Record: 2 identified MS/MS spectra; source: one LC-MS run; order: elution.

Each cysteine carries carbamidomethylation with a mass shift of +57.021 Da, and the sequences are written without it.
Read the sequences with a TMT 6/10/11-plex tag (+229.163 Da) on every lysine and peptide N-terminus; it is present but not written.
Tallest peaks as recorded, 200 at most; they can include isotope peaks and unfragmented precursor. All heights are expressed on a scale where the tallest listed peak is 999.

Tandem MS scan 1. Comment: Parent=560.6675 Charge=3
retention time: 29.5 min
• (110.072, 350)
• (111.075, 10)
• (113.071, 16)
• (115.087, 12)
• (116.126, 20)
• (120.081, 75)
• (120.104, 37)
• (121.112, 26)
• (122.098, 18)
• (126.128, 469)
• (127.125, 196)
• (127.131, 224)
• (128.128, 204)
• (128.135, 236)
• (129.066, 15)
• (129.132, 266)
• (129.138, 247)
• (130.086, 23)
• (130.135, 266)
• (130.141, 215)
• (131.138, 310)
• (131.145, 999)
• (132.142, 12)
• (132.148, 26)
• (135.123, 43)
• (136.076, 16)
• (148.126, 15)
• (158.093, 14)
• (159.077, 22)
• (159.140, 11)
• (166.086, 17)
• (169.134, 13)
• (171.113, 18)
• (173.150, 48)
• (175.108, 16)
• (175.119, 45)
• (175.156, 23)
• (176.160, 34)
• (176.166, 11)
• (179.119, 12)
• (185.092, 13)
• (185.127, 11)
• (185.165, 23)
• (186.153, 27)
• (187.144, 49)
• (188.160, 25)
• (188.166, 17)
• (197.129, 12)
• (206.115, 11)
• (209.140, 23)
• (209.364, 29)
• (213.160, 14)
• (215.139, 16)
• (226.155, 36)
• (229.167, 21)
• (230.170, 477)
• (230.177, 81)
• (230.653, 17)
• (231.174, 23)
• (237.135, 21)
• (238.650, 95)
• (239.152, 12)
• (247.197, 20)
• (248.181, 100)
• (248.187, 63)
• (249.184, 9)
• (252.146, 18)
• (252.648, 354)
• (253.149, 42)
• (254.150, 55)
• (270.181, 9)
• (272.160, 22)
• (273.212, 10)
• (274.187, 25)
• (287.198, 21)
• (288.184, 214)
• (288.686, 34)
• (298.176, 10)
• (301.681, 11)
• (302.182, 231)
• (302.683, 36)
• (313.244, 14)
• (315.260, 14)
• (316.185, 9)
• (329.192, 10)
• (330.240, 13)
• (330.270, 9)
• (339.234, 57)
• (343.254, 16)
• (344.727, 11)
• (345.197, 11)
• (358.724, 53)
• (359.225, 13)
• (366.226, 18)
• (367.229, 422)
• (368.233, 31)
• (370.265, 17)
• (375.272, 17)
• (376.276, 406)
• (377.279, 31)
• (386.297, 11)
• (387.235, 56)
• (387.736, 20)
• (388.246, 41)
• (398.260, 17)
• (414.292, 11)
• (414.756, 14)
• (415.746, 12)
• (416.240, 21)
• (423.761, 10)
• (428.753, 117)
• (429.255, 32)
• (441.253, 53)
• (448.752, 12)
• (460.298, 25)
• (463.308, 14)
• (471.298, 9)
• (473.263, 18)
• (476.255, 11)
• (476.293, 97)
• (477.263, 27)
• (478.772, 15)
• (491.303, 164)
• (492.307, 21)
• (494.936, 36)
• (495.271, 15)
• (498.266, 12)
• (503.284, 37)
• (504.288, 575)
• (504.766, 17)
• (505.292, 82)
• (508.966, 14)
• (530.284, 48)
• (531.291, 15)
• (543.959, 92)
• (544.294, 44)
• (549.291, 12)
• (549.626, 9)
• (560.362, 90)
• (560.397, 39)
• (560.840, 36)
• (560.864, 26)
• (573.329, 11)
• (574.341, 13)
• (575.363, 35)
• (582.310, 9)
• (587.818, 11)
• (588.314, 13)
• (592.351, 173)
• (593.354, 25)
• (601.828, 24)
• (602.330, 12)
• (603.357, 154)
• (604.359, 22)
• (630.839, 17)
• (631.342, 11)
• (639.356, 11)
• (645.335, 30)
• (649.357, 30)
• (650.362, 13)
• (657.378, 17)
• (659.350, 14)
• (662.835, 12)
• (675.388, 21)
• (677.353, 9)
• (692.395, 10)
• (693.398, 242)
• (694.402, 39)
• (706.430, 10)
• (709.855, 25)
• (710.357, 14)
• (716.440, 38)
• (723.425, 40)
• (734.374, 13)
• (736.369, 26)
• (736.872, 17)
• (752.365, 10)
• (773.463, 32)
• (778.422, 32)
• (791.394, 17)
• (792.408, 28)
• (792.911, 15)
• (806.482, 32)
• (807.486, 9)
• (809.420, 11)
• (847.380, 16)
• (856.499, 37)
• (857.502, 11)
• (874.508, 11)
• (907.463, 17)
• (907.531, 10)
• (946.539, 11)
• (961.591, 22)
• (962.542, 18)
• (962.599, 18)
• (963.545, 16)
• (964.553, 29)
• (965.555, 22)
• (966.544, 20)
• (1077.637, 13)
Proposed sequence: HHVLGTITTDK - 0.99
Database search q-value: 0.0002
Order not fixed by the main ion series: none
Annotation: y1 = 376.276; y2 = 491.303; y3 = 592.351; y4 = 693.398; y5 = 806.482; y6 = 907.531; y7 = 964.553; y8 = 1077.637; b1 = 367.229; b2 = 504.288; b2++ = 252.648; b3 = 603.357; b3++ = 302.182; b4 = 716.440; b4++ = 358.724; b5 = 773.463; b5++ = 387.235; b6 = 874.508; y3-H2O = 574.341; y4-H2O = 675.388; y7-H2O = 946.539; b6-H2O = 856.499; b6-H2O++ = 428.753; a1 = 339.234; a2 = 476.293; a3 = 575.363; internal GT = 159.077; internal LG = 171.113; internal VL-CO = 185.165; internal TI-CO = 187.144; internal TI-H2O = 197.129; internal HV-CO = 209.140; internal VL = 213.160; internal TI = 215.139; internal HV = 237.135; internal LGT-H2O = 254.150; internal VLG = 270.181; internal LGT = 272.160; internal TIT-H2O = 298.176; internal TIT = 316.185; H immonium = 110.072; intact tag = 230.170; reporter = 126.128; reporter = 127.125; reporter = 127.131; reporter = 128.128; reporter = 128.135; reporter = 129.132; reporter = 129.138; reporter = 130.135; reporter = 130.141; reporter = 131.138; reporter = 131.145; H immonium isotope = 111.075; reporter isotope = 132.142; reporter isotope = 132.148; intact tag isotope = 231.174; b2++ isotope = 253.149; b3++ isotope = 302.683; b4++ isotope = 359.225; b1 isotope = 368.233; y1 isotope = 377.279; b5++ isotope = 387.736; b6-H2O++ isotope = 429.255; y2 isotope = 492.307; b2 isotope = 505.292; y3 isotope = 593.354; b3 isotope = 604.359; y4 isotope = 694.402; y5 isotope = 807.486; b6-H2O isotope = 857.502; y7 isotope = 965.555

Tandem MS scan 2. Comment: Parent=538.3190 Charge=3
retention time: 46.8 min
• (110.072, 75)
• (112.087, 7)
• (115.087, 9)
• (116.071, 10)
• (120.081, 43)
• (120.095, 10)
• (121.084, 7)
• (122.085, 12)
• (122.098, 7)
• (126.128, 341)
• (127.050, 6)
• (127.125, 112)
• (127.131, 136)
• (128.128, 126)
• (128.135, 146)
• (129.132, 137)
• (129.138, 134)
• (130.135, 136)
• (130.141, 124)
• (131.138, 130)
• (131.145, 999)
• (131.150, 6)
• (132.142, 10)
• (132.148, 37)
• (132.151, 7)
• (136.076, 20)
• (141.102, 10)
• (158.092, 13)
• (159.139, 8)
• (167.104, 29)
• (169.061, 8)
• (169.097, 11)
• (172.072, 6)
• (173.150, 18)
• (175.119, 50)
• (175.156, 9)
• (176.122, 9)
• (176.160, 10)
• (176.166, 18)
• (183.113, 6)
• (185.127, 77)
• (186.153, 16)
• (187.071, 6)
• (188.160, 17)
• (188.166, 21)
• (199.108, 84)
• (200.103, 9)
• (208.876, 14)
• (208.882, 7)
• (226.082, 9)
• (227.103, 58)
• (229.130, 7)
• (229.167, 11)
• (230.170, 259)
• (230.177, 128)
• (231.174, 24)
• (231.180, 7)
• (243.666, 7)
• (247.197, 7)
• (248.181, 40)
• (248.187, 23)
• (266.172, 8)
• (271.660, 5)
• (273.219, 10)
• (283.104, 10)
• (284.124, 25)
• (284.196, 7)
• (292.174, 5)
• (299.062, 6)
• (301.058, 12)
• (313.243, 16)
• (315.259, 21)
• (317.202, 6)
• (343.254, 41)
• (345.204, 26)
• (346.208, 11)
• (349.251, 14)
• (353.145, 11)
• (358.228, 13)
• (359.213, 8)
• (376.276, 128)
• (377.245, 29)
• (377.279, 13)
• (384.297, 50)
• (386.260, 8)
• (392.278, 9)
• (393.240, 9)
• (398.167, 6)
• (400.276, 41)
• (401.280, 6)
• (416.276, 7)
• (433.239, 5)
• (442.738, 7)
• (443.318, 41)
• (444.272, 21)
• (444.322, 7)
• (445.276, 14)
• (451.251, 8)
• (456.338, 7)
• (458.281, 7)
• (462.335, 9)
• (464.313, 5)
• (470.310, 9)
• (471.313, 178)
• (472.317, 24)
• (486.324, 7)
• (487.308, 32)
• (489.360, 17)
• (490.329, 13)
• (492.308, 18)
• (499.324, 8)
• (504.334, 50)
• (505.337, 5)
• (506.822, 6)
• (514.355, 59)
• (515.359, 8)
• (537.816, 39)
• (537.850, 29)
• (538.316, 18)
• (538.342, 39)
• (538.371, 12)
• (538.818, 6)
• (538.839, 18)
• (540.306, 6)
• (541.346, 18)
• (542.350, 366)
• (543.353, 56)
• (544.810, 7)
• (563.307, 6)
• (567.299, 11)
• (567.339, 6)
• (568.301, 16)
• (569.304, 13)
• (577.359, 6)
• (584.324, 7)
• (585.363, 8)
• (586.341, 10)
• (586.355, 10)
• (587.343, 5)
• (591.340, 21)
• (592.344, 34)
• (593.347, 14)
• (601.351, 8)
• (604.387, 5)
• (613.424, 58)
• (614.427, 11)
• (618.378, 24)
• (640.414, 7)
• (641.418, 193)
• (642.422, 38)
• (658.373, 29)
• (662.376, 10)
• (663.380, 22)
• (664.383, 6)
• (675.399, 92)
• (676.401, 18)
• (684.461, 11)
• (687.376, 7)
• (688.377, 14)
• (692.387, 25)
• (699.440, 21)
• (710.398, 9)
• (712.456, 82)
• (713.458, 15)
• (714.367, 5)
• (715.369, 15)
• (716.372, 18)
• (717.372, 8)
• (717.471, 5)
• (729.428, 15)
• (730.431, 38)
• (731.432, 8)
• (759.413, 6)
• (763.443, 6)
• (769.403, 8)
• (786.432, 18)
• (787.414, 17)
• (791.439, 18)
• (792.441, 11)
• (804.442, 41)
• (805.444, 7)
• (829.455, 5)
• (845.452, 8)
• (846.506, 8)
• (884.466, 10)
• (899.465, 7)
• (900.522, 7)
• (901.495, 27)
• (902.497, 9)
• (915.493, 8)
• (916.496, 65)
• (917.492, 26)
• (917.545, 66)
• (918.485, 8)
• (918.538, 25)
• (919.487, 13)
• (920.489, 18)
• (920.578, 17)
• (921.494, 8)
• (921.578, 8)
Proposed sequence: LGAAVAPEGNQK - 0.99
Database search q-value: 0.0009
Order not fixed by the main ion series: none
Annotation: y1 = 376.276; y2 = 504.334; y3 = 618.378; y4 = 675.399; y5 = 804.442; y6 = 901.495; y6++ = 451.251; b1 = 343.254; b2 = 400.276; b3 = 471.313; b4 = 542.350; b5 = 641.418; b6 = 712.456; y2-H2O = 486.324; y2-NH3 = 487.308; y3-NH3 = 601.351; y4-NH3 = 658.373; y5-H2O = 786.432; y5-NH3 = 787.414; y6-NH3 = 884.466; y6-NH3++ = 442.738; y9-NH3++ = 563.307; a1 = 315.259; a3 = 443.318; a4 = 514.355; a5 = 613.424; a6 = 684.461; parent+++ = 538.316; internal AP-CO = 141.102; internal EG-H2O = 169.061; internal AP = 169.097; internal GN = 172.072; internal EG = 187.071; internal PE-CO = 199.108; internal GAA = 200.103; internal PE = 227.103; internal PEG = 284.124; internal PEGN = 398.167; intact tag = 230.170; reporter = 126.128; reporter = 127.125; reporter = 127.131; reporter = 128.128; reporter = 128.135; reporter = 129.132; reporter = 129.138; reporter = 130.135; reporter = 130.141; reporter = 131.138; reporter = 131.145; reporter = 131.150; reporter isotope = 132.142; reporter isotope = 132.148; intact tag isotope = 231.174; y1 isotope = 377.279; b2 isotope = 401.280; a3 isotope = 444.322; b3 isotope = 472.317; y2 isotope = 505.337; a4 isotope = 515.359; b4 isotope = 543.353; a5 isotope = 614.427; b5 isotope = 642.422; y4 isotope = 676.401; b6 isotope = 713.458; y5 isotope = 805.444; y6 isotope = 902.497

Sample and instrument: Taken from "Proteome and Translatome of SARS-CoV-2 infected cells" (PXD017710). The sample comes from Homo sapiens. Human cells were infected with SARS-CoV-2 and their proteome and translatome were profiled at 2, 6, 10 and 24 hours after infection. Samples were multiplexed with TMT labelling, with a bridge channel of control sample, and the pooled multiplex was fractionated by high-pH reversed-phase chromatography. Methanol/chloroform precipitation, urea lysis, LysC/trypsin digestion, C18 SepPak desalting, TMT labelling, pooling, high-pH reversed-phase fractionation (8 fractions); Q Exactive HF. Sample conditions: run type: fraction series; material: cells; fraction: 5. The digesting enzyme was trypsin. The instrument was Q Exactive HF, and the fragmentation method was HCD.